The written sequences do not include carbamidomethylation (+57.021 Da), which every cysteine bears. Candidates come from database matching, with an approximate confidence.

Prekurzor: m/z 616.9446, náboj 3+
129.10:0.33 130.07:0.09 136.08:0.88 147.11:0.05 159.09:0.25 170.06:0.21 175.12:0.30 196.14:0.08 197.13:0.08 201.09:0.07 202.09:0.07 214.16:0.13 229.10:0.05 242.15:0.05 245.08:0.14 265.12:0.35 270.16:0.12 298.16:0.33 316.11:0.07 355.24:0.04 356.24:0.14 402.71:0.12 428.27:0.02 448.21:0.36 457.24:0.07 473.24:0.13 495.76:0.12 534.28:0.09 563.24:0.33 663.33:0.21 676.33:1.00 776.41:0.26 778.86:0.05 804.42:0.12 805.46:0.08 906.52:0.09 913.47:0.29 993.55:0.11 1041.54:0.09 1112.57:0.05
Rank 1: YEDEAEAQHLECAKR
Est. probability: 0.99
Also possible: none close
Modifications: only the fixed ones
Elemental formula: C76H117N23O29S
Calculated mass: 1847.8108 Da
Precursor error: +0.6 ppm
Backbone bonds with an ion: 7 of 14
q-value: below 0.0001
Marked peaks: 175.12 is y1+, 534.28 is y4+, 663.33 is y5+, 776.41 is y6+, 913.47 is y7+, 457.24 is y7++, 1112.57 is y9+, 778.86 is y13++, 265.12 is a2+, 316.11 is int DEA, 136.08 is imm(Y)

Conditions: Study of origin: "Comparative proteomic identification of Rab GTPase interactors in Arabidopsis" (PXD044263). organism=Arabidopsis thaliana. The sample: strain: Col-0; material: roots; treatment: naphthyl acetic acid; dose: 5 µM; time: 3 days after treatment (17 days growth); medium: 0.3x Murashige and Skoog, 1% sucrose, liquid; extract: anti-GFP co-immunoprecipitation of crosslinked microsomes. The peptides result from digestion with trypsin. The instrument was Q Exactive.